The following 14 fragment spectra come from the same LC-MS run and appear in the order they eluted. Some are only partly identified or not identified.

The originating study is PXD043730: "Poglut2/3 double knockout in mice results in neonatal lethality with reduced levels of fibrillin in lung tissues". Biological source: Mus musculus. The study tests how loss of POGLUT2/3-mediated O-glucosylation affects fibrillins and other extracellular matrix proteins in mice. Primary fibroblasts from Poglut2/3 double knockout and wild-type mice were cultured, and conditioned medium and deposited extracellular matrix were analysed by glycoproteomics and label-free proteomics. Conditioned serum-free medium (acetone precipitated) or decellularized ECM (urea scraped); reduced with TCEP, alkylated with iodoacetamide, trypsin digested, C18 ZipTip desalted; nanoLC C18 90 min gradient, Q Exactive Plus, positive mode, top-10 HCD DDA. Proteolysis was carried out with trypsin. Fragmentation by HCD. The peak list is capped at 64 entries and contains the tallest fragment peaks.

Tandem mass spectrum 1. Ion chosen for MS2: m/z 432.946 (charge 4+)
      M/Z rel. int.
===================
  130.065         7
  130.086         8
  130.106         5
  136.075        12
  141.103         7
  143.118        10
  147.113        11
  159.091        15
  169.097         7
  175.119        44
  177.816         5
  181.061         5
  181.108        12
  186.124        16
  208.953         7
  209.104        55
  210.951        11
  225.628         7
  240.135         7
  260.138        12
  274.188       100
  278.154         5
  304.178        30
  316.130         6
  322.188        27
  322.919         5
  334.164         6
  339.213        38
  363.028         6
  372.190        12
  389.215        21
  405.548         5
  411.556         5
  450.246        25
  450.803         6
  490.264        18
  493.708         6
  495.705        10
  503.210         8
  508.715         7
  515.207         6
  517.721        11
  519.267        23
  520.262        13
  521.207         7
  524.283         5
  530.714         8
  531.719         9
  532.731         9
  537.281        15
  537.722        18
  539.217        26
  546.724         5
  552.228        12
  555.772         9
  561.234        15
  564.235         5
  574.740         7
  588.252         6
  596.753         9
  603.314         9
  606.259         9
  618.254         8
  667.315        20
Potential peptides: no reliable match

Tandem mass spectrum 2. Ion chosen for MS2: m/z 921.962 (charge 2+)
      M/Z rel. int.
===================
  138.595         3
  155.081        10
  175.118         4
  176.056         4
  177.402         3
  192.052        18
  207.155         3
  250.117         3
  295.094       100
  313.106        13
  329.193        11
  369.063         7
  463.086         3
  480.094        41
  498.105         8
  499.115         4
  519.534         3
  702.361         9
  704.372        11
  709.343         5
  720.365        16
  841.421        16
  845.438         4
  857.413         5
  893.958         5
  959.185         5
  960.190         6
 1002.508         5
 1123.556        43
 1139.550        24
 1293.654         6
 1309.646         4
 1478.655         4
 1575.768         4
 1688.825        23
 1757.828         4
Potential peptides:
- GPP[+15.9949]GPQGLPGQPGTAGEPGR	0.40
Annotation: y12 (1123.556); b13-NH3 (1139.550); y18 (1688.825); b8 (720.365); y9 (841.421); y3 (329.193); b2 (155.081); b8-H2O (702.361); y14 (1293.654); b10-NH3 (857.413); b11 (1002.508); y17 (1575.768); y1 (175.118); b3-H2O (250.117)

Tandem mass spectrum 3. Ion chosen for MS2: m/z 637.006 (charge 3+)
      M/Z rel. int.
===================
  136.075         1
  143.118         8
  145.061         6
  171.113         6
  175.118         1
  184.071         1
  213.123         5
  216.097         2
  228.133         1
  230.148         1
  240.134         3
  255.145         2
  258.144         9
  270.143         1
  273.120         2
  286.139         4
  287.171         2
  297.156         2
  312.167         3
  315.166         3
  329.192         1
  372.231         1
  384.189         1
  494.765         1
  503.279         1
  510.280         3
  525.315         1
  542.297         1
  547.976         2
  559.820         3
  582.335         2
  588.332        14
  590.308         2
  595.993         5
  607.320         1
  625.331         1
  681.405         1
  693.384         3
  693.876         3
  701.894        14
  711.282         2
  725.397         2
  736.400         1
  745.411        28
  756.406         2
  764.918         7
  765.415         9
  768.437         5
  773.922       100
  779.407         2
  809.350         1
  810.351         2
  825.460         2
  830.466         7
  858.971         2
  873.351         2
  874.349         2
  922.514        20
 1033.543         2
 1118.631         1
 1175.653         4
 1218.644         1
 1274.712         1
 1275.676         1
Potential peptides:
- SGLGSQVGLM[+57.0215]PGSVGPVGPR	0.45
Annotation: y15-H2O++ (745.411); y10 (922.514); b3 (258.144); b2 (145.061); y8 (768.437); b4 (315.166); y3-NH3 (312.167); b3-H2O (240.134); y6 (582.335); y2-NH3 (255.145); y9 (825.460); int GSQ (273.120); b4-H2O (297.156); a4 (287.171); y1 (175.118); y3 (329.192); b5-H2O (384.189); int GLG (228.133); y7 (681.405); y5 (525.315); a3 (230.148)

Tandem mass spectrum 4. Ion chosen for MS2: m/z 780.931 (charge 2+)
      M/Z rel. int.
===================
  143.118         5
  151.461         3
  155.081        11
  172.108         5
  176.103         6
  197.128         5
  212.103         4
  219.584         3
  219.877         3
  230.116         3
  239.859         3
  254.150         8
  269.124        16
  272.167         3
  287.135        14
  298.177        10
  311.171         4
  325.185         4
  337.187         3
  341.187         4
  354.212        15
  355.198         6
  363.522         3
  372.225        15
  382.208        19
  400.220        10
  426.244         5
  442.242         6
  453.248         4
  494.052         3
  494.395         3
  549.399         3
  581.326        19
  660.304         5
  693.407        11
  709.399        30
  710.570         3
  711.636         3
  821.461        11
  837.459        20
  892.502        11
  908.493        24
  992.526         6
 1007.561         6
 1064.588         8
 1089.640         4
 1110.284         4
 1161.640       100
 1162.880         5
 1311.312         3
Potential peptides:
- GATGLPGVAGAPGLP[+15.9949]GPR	0.45
- GATGLPGVAGAP[+15.9949]GLPGPR	0.25
The site of the modification is ambiguous.
Annotation for the leading candidate: y13 (1161.640); y7 (709.399); y10 (908.493); y9 (837.459); b5-H2O (382.208); y13++ (581.326); b4-H2O (269.124); a5 (372.225); b4 (287.135); int PG (155.081); b5 (400.220); int PGV (254.150); y12 (1064.588); y4 (442.242); y11 (1007.561); int PGVAGA (453.248); b3-H2O (212.103); int GLPG (325.185); b3 (230.116); y2 (272.167)

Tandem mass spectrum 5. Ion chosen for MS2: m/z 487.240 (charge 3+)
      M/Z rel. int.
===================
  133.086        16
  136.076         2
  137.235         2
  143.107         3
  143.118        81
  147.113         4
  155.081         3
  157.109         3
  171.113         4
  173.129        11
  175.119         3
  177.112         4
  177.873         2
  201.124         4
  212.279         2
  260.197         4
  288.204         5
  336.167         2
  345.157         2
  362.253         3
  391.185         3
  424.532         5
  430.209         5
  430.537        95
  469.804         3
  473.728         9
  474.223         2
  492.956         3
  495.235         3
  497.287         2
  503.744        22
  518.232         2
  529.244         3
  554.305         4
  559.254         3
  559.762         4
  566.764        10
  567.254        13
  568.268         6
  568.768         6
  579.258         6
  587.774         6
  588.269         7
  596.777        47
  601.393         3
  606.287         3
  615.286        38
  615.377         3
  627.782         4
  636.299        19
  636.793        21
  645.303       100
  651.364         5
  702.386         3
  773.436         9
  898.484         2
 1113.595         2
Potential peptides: no confident match

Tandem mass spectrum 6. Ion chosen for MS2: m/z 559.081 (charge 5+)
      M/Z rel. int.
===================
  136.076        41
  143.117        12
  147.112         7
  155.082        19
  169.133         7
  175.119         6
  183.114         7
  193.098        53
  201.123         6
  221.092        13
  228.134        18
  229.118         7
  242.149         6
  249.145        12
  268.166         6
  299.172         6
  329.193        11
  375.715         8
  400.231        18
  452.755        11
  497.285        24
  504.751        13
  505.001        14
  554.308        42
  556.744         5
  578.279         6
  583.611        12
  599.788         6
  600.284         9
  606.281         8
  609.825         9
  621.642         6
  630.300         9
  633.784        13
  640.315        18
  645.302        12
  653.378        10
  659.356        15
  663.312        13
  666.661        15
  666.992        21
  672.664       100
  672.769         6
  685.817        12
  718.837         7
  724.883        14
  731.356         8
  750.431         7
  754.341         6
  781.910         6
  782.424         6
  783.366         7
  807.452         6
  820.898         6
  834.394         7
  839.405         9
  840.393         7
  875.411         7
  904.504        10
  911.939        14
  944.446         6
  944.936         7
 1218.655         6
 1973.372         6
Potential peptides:
- GYSGLQGLPGLAGLHGDQGAPGPVGPAGPR plus a potassium ion in place of a proton (+37.956 Da), site not determined	0.90
Protein: Collagen alpha-2(I) chain (Col1a2, Q01149); Protein positions: 1030-1059
Annotation: y22+++ (672.664); a2 (193.098); y6 (554.308); immonium Y (136.076); y5 (497.285); int PG (155.082); y4 (400.231); y21+++ (640.315); b2 (221.092); b7 (663.312); b7-H2O (645.302); y19+++ (583.611); y5++ (249.145); y15++ (685.817); y3 (329.193); y10++ (452.755); y10 (904.504); y7 (653.378); y18++ (839.405); b6 (606.281); y8++ (375.715); y8 (750.431); y9 (807.452); int GLP (268.166); b20++ (944.446); int LQ (242.149); y16++ (754.341); int GLQ (299.172); y1 (175.119)

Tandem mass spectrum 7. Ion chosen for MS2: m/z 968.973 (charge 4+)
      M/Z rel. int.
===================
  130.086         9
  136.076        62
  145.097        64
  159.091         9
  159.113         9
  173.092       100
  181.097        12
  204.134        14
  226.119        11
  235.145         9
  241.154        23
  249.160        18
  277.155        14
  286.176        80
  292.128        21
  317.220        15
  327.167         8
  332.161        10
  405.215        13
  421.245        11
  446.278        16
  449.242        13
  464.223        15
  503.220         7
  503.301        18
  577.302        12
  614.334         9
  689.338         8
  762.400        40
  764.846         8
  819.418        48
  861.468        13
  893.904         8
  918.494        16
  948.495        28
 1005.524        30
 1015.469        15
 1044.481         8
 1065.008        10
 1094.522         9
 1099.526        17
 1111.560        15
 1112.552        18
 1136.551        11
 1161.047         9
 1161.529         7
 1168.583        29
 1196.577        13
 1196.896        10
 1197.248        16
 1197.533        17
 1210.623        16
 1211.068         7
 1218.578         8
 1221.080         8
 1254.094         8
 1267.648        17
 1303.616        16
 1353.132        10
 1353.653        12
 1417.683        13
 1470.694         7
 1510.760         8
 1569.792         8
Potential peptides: none found

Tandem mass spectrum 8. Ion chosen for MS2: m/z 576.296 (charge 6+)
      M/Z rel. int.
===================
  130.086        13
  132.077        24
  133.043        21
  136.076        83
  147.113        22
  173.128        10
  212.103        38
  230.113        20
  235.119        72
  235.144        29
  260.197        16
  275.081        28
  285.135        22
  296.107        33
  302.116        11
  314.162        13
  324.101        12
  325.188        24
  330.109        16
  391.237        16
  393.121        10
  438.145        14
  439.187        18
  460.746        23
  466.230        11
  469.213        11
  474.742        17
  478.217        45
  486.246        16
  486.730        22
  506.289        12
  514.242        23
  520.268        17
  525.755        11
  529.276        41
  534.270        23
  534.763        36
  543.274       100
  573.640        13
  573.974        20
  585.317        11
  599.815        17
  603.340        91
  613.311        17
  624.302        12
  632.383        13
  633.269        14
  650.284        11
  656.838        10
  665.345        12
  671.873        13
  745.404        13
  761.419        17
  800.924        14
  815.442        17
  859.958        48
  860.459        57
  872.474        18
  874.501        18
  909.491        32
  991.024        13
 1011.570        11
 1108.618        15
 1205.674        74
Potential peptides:
- HPPEN[+0.9840]GKPNILNC[+57.0215]YVTQFHPPHIEIQMLK	0.90
PTMs: deamidation on N5 and carbamidomethylation on C13; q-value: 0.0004; Protein: Beta-2-microglobulin (B2m, P01887); Protein positions: 33-61
Annotation: b10++ (543.274); y10++ (603.340); immonium Y (136.076); y10 (1205.674); b2 (235.119); y14++ M+1 (860.459); y14++ (859.958); b9-NH3++ (478.217); int PN (212.103); b10-NH3++ (534.763); int C[+57.0215]Y-CO (296.107); y15++ (909.491); int NC[+57.0215] (275.081); int PNI (325.188); int TQFH (514.242); b10-H2O++ (534.270); y1 (147.113); b9++ (486.730); int FH (285.135); immonium C(cam) (133.043); y14+++ M+1 (573.974); int TQ (230.113); y7 (874.501); y6 (761.419); b11++ (599.815); y3 (391.237); y2 (260.197); y9 (1108.618); int NC[+57.0215]Y (438.145); y13-NH3++ (800.924); b6 (633.269); y14+++ (573.640); b3-H2O (314.162); y5 (632.383); y12++ (745.404); y11++ (671.873); y1-NH3 (130.086); y16++ (991.024); int C[+57.0215]Y (324.101); y8++ (506.289); int PPEN[+0.9840]GK (624.302); y8 (1011.570); b12++ (656.838)

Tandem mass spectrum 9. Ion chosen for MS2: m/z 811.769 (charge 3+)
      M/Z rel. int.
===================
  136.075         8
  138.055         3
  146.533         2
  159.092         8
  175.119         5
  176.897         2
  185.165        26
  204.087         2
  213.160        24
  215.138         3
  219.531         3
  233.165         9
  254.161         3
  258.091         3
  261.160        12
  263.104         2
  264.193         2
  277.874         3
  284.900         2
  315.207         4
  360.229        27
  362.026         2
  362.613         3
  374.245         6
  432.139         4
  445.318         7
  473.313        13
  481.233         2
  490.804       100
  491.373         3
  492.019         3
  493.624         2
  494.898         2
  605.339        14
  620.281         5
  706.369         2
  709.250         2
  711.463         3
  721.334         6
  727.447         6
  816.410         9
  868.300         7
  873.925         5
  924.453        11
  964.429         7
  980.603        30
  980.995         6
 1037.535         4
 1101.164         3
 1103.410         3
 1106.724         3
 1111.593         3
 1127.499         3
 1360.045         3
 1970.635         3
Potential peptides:
- VIFLITDGYSN[+0.9840]GGDPRPIAASLR	0.98
PTMs: deamidation on N11; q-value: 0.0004; Protein: Sushi, von Willebrand factor type A, EGF and pentraxin domain-containing protein 1 (Svep1, A2AVA0); Protein positions: 191-213
Annotation: y9++ (490.804); y9 (980.603); b3 (360.229); a2 (185.165); b2 (213.160); y12++ (605.339); b4 (473.313); int IF (261.160); y18++ (924.453); y16++ (816.410); int IF-CO (233.165); immonium Y (136.075); a4 (445.318); y7 (727.447); int IFL (374.245); y19++ (980.995); y1 (175.119); y17++ (873.925); y20++ (1037.535); int IT (215.138); int PR (254.161); y14++ (706.369)

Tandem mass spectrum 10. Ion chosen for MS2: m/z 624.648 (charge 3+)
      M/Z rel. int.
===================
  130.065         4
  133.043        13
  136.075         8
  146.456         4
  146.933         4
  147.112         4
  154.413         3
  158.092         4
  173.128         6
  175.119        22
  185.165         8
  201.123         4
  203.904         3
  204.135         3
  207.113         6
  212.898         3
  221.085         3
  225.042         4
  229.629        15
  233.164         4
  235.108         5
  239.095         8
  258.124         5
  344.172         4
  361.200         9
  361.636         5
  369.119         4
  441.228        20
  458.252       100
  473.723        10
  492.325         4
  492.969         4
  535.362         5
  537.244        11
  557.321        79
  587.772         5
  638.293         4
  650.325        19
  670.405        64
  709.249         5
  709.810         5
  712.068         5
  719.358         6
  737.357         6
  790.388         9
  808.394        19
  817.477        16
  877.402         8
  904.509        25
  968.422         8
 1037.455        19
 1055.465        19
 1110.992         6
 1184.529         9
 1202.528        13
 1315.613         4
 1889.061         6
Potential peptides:
- N[+0.9840]GNLHISAC[+57.0215]SFLVPWR	0.98
PTMs: deamidation on N1 and carbamidomethylation on C9; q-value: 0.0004; Protein: Metalloproteinase inhibitor 1 (Timp1, P12032); Protein positions: 115-130
Annotation: y3 (458.252); y4 (557.321); y5 (670.405); y7 (904.509); y1 (175.119); y3-NH3 (441.228); b10 (1055.465); b10-H2O (1037.455); b6 (650.325); b8 (808.394); y6 (817.477); y3++ (229.629); b11 (1202.528); immonium C(cam) (133.043); b5 (537.244); y2 (361.200); b11-H2O (1184.529); b8-H2O (790.388); b9 (968.422); int IS-CO (173.128); b7-H2O (719.358); int SF-CO (207.113); b7 (737.357); int SF (235.108); y1-NH3 (158.092); b12 (1315.613); y2-NH3 (344.172); int IS (201.123)

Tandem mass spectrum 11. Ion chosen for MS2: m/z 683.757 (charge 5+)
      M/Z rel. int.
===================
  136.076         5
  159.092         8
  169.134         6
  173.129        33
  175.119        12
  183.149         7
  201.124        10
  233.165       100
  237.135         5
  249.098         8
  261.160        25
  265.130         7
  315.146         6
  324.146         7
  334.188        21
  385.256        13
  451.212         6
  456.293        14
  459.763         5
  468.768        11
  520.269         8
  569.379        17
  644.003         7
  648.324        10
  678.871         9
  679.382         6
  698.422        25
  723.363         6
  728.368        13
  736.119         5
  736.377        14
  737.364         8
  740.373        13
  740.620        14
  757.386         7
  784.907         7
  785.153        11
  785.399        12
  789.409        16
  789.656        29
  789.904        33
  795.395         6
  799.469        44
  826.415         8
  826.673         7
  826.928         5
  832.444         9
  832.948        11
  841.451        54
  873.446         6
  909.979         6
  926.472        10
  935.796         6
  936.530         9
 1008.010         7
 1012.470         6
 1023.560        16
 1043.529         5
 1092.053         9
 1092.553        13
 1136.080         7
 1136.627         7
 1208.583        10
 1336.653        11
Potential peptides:
- IFPVHWQFGQLDQHPIDGYLSHTELAPLR	0.99
PTMs: none; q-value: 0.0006; Protein: SPARC (Sparc, P07214); Protein positions: 227-255
Annotation: a2 (233.165); y15++ (841.451); y7 (799.469); int LS-CO (173.129); b13-H2O++ (789.904); y6 (698.422); b2 (261.160); int PVH (334.188); y5 (569.379); y9 (1023.560); y13++ (736.377); y4 (456.293); y3 (385.256); y1 (175.119); y15-H2O++ M+1 (832.948); y8++ (468.768); int PVHWQ (648.324); int LS (201.124); y8 (936.530); y15-H2O++ (832.444); y12++ (678.871); int PVHW (520.269); immonium W (159.092); int HW (324.146); int PVHWQF (795.395); int WQ (315.146); y16++ (909.979); immonium Y (136.076); int VH (237.135); y8-H2O++ (459.763)

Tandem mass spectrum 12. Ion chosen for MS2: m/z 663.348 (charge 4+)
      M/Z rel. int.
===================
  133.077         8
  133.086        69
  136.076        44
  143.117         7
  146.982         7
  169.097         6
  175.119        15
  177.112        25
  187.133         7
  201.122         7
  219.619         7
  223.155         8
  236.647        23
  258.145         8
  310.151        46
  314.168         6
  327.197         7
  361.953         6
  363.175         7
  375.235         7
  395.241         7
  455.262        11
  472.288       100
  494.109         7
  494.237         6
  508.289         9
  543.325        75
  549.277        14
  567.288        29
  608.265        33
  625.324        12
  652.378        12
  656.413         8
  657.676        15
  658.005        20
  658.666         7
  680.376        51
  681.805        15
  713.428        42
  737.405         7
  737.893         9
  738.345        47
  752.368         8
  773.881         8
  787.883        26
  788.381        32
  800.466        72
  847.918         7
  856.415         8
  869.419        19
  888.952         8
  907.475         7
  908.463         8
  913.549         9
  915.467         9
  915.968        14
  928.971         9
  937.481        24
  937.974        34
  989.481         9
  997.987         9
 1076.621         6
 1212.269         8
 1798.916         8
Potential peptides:
- TAHISGLPPSTDFIVYLSGIAPSIR and a calcium ion in place of two protons (+37.947 Da), position not fixed by the fragments	0.90
Protein: Tenascin (Tnc, Q80YX1); Protein positions: 1401-1425
Annotation: y4 (472.288); y5 (543.325); y8 (800.466); b7 (680.376); b14++ (738.345); b3 (310.151); immonium Y (136.076); y7 (713.428); b12++ (608.265); b15++ M+1 (788.381); b6 (567.288); b15++ (787.883); y17++ (937.481); y4++ (236.647); b16++ (869.419); b13++ (681.805); y1 (175.119); b6-H2O (549.277); a7 (652.378); y4-NH3 (455.262); y9 (913.549); y17-NH3++ (928.971); b19++ (997.987); y6 (656.413); int ISG (258.145); y16++ (888.952); int IS (201.122); y3 (375.235); y10 (1076.621); int AP (169.097)

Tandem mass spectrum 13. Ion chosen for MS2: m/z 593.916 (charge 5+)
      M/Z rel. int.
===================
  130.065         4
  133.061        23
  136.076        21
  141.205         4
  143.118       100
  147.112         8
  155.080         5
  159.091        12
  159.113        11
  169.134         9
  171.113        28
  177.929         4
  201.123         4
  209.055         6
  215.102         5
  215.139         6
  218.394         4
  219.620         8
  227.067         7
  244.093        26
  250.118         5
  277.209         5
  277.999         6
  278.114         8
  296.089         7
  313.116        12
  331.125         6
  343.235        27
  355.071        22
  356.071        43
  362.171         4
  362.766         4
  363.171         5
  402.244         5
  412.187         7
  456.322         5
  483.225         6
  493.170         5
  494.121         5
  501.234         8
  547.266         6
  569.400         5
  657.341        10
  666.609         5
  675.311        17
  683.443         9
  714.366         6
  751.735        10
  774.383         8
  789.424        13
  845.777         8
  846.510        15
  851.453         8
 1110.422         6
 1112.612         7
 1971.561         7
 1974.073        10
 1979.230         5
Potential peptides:
- AVDQSVLLMRPEAELSAATVYNLLPVK + a calcium ion in place of two protons (+37.947 Da) (site open)	0.40
Annotation: a2 (143.118); b2 (171.113); y3 (343.235); int DQ (244.093); immonium Y (136.076); y7 (846.510); y21+++ (789.424); int DQS-H2O (313.116); y20+++ (751.735); y6 (683.443); b5 (501.234); y1 (147.112); y23+++ (851.453); int YN (278.114); int DQS (331.125); b5-H2O (483.225); y4 (456.322); y5 (569.400); int YN-CO (250.118); int VD (215.102); int LS (201.123)

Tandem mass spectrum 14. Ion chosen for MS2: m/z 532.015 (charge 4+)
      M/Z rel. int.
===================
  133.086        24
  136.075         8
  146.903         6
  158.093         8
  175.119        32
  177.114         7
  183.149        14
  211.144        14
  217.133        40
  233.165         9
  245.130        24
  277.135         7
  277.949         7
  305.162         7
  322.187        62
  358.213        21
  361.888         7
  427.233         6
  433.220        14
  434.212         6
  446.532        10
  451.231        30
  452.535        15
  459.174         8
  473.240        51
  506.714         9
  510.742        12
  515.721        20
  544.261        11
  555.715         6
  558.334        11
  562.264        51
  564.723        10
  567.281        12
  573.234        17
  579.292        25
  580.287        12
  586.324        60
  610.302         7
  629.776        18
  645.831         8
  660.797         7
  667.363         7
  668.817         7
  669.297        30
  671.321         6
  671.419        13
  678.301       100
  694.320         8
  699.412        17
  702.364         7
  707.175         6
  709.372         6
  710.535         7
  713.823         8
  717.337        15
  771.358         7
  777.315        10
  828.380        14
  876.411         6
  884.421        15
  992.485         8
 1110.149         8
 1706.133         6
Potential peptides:
- LPFLDIAPLDIGGADQEFR and a calcium ion in place of two protons (+37.947 Da), position not fixed by the fragments	0.90
Protein: Collagen alpha-2(I) chain (Col1a2, Q01149); Protein positions: 1345-1363
Annotation: y12++ (678.301); y2 (322.187); b5 (586.324); int PFLD (473.240); y4-NH3 (562.264); int PF-CO (217.133); y1 (175.119); y12-H2O++ (669.297); y3 (451.231); y4 (579.292); int PF (245.130); b3 (358.213); y11++ (629.776); y10++ (573.234); b6 (699.412); y16++ (884.421); a2 (183.149); b2 (211.144); y3-H2O (433.220); a6 (671.419); a5 (558.334); y10-NH3++ (564.723); y5 (694.320); y1-NH3 (158.093); y9 (992.485); y13++ (713.823); y2-NH3 (305.162); y3-NH3 (434.212)